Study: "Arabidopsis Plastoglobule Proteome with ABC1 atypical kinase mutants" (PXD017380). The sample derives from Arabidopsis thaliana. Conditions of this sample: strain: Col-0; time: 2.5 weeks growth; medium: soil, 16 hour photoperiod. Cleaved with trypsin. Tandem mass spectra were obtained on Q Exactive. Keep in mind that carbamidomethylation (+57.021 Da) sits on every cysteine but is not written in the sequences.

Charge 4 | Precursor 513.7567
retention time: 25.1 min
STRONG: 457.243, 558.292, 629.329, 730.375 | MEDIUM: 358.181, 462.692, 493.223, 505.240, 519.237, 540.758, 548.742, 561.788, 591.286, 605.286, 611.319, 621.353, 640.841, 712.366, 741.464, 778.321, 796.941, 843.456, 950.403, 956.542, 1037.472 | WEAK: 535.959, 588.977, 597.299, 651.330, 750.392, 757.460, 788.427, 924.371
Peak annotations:
y5: 457.24
b11++: 548.74
y6: 558.29
y18+++: 588.98
b12++: 605.29
y7-H2O: 611.32
y7: 629.33
y8-H2O: 712.37
y8: 730.38
y16-NH3++: 788.43
y16++: 796.94
y9: 843.46
b10-H2O: 950.40
y10: 956.54
Candidate: TADGDEGGKHQLITATVN[-17.0265]GGK - weak
Observed mass: 2050.998 Da